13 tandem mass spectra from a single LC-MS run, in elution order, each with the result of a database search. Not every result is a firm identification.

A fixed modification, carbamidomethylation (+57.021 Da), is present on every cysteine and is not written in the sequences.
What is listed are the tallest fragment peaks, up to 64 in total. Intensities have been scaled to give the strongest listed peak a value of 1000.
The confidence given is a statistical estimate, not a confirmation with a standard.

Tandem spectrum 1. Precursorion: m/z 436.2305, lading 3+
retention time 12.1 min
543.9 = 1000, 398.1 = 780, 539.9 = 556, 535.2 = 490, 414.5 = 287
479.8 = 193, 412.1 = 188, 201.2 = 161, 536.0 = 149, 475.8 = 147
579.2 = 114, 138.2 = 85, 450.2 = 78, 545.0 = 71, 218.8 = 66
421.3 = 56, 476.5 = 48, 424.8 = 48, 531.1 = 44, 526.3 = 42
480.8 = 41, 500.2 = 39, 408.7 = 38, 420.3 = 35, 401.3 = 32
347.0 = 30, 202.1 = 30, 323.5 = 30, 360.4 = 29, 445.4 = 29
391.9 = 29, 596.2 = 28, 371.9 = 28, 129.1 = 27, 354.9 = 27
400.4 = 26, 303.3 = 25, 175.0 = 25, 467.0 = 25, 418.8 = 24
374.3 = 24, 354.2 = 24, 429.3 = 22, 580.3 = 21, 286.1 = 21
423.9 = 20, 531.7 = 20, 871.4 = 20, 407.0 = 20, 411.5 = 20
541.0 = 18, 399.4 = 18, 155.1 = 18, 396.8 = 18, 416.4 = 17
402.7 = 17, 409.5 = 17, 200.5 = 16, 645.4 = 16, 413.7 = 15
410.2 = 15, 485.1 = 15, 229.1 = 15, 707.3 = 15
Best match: DIKNEKEFQR
Certainty: 0.99
Not ruled out: nothing close
Ion assignments: {"y1": 175.0, "a2": 201.2, "y2-NH3": 286.1, "y2": 303.3, "y9³⁺": 398.1, "y6²⁺": 418.8, "b7²⁺": 429.3, "y3": 450.2, "y7²⁺": 475.8, "y8²⁺": 539.9, "y4": 579.2, "y4 iso1": 580.3}

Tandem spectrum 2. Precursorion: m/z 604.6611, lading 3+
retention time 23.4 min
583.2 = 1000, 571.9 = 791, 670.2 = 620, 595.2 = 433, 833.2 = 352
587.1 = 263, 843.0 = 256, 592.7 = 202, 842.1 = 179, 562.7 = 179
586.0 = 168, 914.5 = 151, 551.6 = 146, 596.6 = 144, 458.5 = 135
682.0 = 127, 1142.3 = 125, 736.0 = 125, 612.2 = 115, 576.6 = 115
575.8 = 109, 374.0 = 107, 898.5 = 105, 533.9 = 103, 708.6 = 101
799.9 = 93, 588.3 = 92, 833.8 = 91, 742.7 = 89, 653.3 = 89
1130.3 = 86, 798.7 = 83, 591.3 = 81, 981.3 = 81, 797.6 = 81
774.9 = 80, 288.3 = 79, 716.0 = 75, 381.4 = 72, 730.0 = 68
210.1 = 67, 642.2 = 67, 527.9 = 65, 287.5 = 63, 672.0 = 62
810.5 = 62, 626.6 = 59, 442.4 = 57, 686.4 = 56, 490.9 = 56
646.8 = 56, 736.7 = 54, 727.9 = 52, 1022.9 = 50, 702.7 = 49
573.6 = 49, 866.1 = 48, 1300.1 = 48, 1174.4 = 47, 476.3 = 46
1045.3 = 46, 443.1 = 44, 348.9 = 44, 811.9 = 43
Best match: KSLIEVPM(ox)SESTIPHK
Certainty: 0.99
Not ruled out: nothing close
Ion assignments: {"y4-H2O": 476.3, "y10-H2O²⁺": 562.7, "y10²⁺": 571.9, "y5": 595.2, "y11-H2O²⁺": 612.2, "b6-NH3": 653.3, "b6": 670.2, "y13²⁺": 742.7, "y14²⁺": 798.7, "b15²⁺": 833.2, "y15²⁺": 842.1, "y8": 898.5, "b8": 914.5, "y9": 1045.3, "b10": 1130.3, "y10": 1142.3}

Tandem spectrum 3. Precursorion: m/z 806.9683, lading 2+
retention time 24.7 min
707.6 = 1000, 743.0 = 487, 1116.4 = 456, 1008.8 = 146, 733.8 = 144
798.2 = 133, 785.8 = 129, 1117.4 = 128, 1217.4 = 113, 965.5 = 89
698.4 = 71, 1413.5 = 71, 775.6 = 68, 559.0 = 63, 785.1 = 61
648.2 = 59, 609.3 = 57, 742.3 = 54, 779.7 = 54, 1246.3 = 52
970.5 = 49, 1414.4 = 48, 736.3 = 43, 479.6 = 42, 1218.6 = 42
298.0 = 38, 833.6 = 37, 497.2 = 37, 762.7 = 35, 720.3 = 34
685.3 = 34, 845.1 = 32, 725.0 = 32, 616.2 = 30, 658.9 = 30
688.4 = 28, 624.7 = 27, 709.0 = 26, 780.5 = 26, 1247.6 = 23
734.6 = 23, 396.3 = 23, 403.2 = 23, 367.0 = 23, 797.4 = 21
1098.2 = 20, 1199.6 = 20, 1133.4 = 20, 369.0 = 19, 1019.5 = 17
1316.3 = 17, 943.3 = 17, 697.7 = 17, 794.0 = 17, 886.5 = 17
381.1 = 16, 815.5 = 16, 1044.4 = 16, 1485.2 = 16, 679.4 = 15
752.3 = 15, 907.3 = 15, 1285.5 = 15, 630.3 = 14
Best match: KAPVTPWGKPALGYK
Certainty: 0.99
Not ruled out: nothing close
Ion assignments: {"y3": 367.0, "b4": 396.3, "b5": 497.2, "y11²⁺": 609.3, "y6": 648.2, "y12²⁺": 658.9, "y13²⁺": 707.6, "b14²⁺ or y14-H2O²⁺": 733.8, "y14²⁺": 743.0, "b9": 965.5, "b10-H2O": 1044.4, "y10": 1116.4, "y10 iso1": 1117.4, "y11": 1217.4, "y13": 1413.5, "y13 iso1": 1414.4}

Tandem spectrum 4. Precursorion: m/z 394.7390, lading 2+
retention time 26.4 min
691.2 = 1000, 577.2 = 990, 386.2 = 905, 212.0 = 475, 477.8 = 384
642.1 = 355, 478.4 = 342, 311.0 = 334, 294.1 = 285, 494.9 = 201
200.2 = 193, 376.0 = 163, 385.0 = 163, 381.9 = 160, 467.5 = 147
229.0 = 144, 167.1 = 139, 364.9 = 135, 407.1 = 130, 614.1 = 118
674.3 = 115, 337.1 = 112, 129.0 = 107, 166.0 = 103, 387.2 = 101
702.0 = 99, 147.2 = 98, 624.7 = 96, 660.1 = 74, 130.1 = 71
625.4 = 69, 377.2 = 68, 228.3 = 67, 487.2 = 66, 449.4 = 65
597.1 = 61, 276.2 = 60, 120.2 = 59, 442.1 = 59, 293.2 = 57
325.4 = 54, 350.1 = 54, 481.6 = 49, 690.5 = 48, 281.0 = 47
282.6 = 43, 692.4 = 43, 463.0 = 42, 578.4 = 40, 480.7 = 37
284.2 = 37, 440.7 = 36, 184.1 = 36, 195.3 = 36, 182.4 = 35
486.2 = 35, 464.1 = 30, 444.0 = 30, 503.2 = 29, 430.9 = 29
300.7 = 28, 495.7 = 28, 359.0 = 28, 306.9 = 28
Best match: PNVALFK
Certainty: 0.99
Not ruled out: nothing close
Ion assignments: {"y1-H2O": 129.0, "b2": 212.0, "y2": 294.1, "b3": 311.0, "b4-NH3": 364.9, "b4": 381.9, "y3": 407.1, "y4": 477.8, "b5": 494.9, "y5": 577.2, "a6": 614.1, "b6": 642.1, "y6": 691.2, "y6 iso1": 692.4}

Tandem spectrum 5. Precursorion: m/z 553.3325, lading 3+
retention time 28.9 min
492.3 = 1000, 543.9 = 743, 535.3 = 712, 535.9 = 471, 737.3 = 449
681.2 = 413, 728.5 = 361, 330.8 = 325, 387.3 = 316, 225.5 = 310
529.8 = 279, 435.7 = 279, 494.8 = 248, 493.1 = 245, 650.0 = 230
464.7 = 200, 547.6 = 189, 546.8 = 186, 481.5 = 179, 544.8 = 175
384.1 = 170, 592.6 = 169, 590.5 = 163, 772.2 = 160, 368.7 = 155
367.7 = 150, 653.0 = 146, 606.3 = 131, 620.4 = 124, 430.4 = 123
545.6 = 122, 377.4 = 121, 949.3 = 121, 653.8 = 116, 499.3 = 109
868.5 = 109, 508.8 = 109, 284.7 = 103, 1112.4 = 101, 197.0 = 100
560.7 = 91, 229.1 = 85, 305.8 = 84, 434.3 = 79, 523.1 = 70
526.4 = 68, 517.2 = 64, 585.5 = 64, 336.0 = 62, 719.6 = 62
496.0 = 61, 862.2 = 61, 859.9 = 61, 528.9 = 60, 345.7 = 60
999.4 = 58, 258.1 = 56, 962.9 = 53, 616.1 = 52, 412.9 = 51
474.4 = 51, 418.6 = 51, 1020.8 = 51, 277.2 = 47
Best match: ALLEKDESIIKLSAK
Certainty: 0.99
Not ruled out: nothing close
Ion assignments: {"y10³⁺": 368.7, "y8²⁺": 430.4, "y13³⁺": 492.3, "y9²⁺": 494.8, "y14³⁺": 529.8, "precursor-H2O³⁺": 547.6, "y12²⁺": 681.2, "y13-H2O²⁺": 728.5, "y13²⁺": 737.3, "b8-H2O": 868.5, "b9": 999.4}

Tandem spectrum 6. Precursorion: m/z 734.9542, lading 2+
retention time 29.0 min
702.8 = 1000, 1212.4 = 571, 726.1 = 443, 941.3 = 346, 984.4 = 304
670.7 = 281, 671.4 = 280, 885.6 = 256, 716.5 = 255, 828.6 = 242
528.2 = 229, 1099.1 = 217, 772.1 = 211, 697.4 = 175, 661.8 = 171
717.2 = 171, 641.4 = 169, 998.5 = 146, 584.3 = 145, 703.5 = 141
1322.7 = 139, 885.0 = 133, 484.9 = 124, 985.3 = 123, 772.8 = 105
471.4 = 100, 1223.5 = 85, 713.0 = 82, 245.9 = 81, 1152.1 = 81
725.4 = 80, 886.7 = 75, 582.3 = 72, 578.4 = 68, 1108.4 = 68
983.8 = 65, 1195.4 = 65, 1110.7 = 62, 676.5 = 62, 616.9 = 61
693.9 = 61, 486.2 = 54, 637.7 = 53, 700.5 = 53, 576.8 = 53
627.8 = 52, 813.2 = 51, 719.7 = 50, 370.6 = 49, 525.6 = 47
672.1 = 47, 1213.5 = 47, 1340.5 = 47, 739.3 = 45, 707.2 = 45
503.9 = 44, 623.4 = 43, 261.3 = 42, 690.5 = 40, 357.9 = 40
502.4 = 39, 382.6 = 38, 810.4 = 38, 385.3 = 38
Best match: KKIDVLMLGPQVK
Certainty: 0.99
Not ruled out: nothing close
Ion assignments: {"y2": 245.9, "y4 or b8²⁺": 471.4, "y5": 528.2, "b5": 584.3, "y6-H2O": 623.4, "y6": 641.4, "b12²⁺ or y12-H2O²⁺": 661.8, "y12²⁺": 670.7, "b6": 697.4, "precursor-H2O²⁺": 726.1, "b7-H2O": 810.4, "b7": 828.6, "y8": 885.6, "y8 iso1": 886.7, "b8": 941.3, "y9": 984.4, "y9 iso1": 985.3, "b9": 998.5, "y11": 1212.4, "y11 iso1": 1213.5, "b11": 1223.5, "b12": 1322.7, "y12": 1340.5}

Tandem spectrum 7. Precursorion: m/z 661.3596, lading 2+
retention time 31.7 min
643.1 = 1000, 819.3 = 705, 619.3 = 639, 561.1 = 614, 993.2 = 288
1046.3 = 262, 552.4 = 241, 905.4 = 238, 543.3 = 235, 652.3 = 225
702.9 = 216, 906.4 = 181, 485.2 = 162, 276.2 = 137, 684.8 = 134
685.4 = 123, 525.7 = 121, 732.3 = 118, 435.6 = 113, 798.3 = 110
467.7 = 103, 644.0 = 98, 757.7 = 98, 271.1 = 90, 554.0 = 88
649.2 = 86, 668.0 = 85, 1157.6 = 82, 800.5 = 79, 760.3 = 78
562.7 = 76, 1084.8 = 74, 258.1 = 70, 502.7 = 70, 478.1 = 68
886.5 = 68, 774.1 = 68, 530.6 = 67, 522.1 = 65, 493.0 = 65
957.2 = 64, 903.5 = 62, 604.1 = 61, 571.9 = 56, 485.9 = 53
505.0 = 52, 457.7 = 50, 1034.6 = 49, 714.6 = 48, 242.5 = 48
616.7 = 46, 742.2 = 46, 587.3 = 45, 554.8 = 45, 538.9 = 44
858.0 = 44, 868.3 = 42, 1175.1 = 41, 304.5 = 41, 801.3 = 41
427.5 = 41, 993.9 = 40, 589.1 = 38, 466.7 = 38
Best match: SLQSSSLPFVEK
Certainty: 0.99
Not ruled out: nothing close
Ion assignments: {"y2-H2O": 258.1, "y2": 276.2, "b5-H2O": 485.2, "b5-NH3": 485.9, "y4-NH3": 505.0, "y4": 522.1, "y10²⁺": 561.1, "y5": 619.3, "precursor-H2O²⁺": 652.3, "b7-H2O": 685.4, "y6": 732.3, "y7-H2O": 801.3, "y7": 819.3, "y9": 993.2, "b10": 1046.3, "b11-H2O": 1157.6}

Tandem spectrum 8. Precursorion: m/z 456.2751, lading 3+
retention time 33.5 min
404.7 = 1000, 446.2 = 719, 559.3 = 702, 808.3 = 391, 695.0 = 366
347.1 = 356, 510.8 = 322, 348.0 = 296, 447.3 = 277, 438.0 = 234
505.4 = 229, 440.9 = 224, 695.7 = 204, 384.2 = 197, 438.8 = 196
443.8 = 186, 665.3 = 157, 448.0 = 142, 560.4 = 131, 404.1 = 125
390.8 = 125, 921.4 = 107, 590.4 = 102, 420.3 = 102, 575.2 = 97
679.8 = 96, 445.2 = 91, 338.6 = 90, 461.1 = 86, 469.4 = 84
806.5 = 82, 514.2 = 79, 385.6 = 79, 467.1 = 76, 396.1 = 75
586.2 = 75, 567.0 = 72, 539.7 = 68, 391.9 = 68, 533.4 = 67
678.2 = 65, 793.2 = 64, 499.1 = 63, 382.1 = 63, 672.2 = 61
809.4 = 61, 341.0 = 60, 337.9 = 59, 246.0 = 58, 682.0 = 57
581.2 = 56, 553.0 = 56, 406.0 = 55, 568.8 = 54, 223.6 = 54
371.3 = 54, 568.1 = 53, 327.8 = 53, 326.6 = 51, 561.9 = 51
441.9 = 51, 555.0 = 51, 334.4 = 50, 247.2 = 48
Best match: KLPENLLLVDGR
Certainty: 0.90
Not ruled out: nothing close
Ion assignments: {"y3": 347.1, "y7-H2O²⁺": 384.2, "b7²⁺": 404.7, "y4": 446.2, "y4 iso1": 447.3, "b8²⁺": 461.1, "b9²⁺": 510.8, "y5": 559.3, "y5 iso1": 560.4, "y6": 672.2, "b7": 808.3, "b7 iso1": 809.4, "b8": 921.4}

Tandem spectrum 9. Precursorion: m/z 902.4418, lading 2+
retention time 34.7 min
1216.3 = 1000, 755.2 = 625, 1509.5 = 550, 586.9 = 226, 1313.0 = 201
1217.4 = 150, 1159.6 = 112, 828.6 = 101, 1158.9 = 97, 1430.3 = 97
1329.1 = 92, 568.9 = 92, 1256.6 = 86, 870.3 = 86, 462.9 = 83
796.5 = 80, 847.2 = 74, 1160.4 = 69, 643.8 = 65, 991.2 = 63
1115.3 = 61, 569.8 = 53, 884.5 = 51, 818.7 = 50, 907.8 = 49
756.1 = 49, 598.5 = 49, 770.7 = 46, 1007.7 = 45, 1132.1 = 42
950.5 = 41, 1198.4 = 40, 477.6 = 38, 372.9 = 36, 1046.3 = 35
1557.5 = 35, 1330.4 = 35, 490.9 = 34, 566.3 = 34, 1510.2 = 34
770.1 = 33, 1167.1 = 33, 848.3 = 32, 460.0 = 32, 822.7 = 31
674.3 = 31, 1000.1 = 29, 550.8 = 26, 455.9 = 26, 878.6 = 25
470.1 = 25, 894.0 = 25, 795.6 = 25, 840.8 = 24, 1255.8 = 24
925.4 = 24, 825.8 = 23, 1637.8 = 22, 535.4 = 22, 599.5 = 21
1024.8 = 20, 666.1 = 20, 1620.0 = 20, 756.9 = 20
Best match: FM(ox)PVGPISYYEAGQTK
Certainty: 0.90
Not ruled out: nothing close
Ion assignments: {"y14²⁺": 755.2, "y7": 796.5, "y10": 1159.6, "y11": 1256.6, "y14": 1509.5}

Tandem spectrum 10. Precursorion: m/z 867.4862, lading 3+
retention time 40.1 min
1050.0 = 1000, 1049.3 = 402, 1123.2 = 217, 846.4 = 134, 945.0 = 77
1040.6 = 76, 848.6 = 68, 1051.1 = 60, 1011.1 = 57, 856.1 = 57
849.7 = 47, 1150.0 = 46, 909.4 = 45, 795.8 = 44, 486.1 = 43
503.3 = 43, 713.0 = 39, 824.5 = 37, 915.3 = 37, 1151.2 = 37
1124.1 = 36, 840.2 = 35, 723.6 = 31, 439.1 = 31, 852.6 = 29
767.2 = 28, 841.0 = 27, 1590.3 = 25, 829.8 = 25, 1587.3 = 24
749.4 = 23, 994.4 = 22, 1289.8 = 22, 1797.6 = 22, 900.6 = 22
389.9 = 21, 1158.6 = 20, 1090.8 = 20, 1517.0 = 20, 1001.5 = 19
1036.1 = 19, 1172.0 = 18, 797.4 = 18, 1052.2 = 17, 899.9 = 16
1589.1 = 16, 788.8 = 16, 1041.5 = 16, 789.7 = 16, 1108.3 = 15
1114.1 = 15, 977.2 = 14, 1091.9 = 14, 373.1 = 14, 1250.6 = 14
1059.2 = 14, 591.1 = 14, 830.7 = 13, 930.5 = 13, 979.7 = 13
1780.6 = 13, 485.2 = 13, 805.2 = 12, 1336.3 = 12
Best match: IGNAM(ox)PLANIPVGTVIHNIETKPGK
Certainty: 0.90
Not ruled out: nothing close
Ion assignments: {"b7": 713.0, "b15-H2O²⁺": 723.6, "b10": 1011.1, "y20²⁺": 1050.0, "y21²⁺": 1123.2, "y22²⁺": 1158.6}

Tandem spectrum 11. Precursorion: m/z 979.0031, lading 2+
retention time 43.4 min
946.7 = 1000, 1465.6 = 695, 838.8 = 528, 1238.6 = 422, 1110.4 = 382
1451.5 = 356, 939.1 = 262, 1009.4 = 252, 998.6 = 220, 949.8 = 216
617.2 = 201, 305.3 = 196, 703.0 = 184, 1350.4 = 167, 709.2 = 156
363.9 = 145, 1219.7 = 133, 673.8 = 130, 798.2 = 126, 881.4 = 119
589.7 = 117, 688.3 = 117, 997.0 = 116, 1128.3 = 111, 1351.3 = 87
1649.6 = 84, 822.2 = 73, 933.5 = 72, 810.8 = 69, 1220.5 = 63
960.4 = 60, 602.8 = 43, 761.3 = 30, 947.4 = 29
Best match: M(ox)DTQNIKTPFFIFNPK
Certainty: 0.90
Not ruled out: nothing close
Ion assignments: {"b3": 363.9, "y14-H2O²⁺": 838.8, "y8": 1009.4, "y9": 1110.4, "y10": 1238.6, "y12": 1465.6}

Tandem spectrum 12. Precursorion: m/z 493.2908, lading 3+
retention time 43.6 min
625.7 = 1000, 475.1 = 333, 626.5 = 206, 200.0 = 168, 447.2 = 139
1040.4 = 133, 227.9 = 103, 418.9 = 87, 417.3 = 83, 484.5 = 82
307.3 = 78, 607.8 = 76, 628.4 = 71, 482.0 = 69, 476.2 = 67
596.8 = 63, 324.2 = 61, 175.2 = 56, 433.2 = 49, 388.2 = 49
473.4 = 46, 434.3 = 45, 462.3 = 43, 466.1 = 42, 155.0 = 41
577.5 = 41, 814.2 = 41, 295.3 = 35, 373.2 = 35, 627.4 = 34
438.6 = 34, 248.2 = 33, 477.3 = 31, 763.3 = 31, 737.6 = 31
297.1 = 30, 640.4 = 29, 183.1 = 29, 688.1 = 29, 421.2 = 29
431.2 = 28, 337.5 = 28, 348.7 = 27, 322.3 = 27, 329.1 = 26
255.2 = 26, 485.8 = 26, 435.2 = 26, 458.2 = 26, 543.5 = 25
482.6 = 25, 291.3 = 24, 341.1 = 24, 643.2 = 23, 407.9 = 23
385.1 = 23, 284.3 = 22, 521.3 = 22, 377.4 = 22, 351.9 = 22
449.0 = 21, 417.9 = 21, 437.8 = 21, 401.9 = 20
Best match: NLPLILPFAQSHK
Certainty: 0.80
Not ruled out: something unlisted, 0.20
Ion assignments: {"a2": 200.0, "b2": 227.9, "y7²⁺": 407.9, "y10²⁺": 577.5, "y11²⁺": 625.7, "y9": 1040.4}

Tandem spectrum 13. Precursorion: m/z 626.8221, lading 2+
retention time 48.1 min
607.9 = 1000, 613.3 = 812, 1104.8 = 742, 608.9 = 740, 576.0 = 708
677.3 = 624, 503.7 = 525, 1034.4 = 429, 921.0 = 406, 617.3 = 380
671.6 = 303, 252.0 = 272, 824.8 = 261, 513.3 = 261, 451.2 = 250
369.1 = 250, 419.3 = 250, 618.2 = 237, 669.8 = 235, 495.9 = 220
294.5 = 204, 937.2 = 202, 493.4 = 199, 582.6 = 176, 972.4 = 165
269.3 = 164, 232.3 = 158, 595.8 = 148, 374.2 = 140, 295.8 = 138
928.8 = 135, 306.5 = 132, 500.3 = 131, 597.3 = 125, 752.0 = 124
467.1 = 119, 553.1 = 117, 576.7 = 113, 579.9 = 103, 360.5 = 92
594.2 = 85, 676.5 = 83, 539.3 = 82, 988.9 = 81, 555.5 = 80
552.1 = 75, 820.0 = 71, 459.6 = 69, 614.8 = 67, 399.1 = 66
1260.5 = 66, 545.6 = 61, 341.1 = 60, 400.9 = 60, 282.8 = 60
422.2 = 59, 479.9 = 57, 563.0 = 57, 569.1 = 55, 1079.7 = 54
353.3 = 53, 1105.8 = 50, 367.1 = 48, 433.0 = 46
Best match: IMALM(ox)PFTLAE
Certainty: 0.98
Not ruled out: nothing close
Ion assignments: {"a4": 400.9, "y4": 433.0, "b5": 576.0, "y5": 579.9, "precursor-H2O²⁺": 617.3, "y6": 677.3, "b7": 820.0, "b8": 921.0, "y8": 937.2, "b9": 1034.4}

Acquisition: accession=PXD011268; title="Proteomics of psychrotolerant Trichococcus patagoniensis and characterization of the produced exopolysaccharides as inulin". Sample source (organism): Trichococcus patagoniensis. Recorded for this sample: strain: DSM 18806T; material: cells; treatment: growth at 0 °C; extract: French press lysate, in-gel tryptic digest; fraction: gel slice d. Digested with trypsin. The instrument was LTQ Orbitrap, and the fragmentation method was CID. MS2 resolution: low (0.5 m/z tolerance).